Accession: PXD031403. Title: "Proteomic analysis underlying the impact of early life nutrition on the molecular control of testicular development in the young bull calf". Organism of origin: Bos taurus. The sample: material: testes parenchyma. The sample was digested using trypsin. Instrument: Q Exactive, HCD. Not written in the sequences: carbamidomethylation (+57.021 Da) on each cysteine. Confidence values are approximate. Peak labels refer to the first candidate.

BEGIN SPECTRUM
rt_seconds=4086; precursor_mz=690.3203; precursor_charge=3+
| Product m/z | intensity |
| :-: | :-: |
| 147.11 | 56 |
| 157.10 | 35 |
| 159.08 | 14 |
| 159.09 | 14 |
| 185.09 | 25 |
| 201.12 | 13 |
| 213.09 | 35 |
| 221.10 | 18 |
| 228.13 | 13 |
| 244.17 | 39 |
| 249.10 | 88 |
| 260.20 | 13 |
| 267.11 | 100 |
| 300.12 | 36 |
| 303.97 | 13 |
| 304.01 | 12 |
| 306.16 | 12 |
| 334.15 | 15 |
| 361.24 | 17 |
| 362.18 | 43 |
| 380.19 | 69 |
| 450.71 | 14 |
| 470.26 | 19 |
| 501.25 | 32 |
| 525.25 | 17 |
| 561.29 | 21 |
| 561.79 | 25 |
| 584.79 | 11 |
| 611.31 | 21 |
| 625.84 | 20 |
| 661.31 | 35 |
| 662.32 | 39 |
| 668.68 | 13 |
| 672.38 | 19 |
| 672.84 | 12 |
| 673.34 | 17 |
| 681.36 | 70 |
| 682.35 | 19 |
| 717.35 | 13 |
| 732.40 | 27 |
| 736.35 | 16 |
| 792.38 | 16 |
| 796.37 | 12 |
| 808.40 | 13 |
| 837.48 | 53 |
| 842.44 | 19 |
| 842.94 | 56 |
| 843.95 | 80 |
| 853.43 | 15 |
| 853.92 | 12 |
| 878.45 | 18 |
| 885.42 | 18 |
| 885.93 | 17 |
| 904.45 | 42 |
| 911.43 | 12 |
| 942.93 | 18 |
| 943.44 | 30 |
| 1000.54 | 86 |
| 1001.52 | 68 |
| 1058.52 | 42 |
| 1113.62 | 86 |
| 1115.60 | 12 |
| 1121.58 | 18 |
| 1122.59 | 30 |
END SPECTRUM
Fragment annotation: 147.11 is y1 +K; 260.20 is y2 +I; 904.45 is y8; 501.25 is y9^2 +P; 1058.52 is y10 +G; 662.32 is y12^2 +HQ; 792.38 is y14^2 +LM[Oxidation]; 885.42 is y15^2 +W; 942.93 is y16^2 +D; 661.31 is y17^3 +P; 185.09 is b2 +SP; 300.12 is b3 +D; 584.79 is y11-H2O^2; 157.10 is a2; 380.19 is internal QGPP; 159.09 is imm. W; 943.44 is y16^2 iso1
Peptide candidates: {"SPDWLM[Oxidation]HQGPPDTAEMIK": "99%"}
Formula: C90H137N23O29S2 | Calculated monoisotopic mass: 2067.9394 Da | Error: -0.2 ppm | Backbone bonds with an ion: 10 of 17 | Source protein: Alpha-ketoglutarate dehydrogenase component 4 (KGD4, P82908) | Location: 61-78 | Measured neutral mass: 2067.939 Da | Residues whose order the peaks leave open: L5-M6, H7-Q8, P11-M16